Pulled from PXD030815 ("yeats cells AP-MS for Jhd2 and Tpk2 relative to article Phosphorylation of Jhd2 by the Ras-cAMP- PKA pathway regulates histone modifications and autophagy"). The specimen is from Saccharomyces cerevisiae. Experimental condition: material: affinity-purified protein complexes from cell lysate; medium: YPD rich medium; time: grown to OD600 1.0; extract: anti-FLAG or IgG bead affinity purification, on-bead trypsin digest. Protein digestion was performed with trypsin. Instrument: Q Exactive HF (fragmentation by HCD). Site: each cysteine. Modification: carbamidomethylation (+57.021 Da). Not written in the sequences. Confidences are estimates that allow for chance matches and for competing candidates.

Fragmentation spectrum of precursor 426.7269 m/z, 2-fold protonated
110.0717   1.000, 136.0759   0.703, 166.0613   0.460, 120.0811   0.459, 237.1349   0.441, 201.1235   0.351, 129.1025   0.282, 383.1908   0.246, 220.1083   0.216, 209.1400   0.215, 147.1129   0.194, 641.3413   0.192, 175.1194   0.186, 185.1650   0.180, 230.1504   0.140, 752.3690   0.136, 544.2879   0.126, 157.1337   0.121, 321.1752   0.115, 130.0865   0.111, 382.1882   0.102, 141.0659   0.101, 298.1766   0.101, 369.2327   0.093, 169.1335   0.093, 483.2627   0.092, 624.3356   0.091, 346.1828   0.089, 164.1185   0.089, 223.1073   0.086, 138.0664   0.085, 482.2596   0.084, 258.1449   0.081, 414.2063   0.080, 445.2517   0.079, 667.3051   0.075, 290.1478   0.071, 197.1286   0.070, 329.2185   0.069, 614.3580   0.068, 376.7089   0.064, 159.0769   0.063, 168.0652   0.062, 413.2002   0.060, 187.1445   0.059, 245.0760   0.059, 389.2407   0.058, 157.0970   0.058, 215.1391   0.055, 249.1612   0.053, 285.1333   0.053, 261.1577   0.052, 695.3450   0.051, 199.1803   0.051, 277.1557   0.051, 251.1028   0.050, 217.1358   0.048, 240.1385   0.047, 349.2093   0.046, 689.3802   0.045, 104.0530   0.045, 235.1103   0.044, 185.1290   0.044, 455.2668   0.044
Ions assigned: 147.1129 (y1), 261.1577 (y2), 689.3802 (y6), 251.1028 (b2), 129.1025 (y1-H2O), 130.0865 (y1-NH3), 346.1828 (b3-H2O), 223.1073 (a2), 136.0759 (Imm-Y)
Candidate: YSIDLNK
Match confidence: 45%
Measured neutral mass: 851.439 Da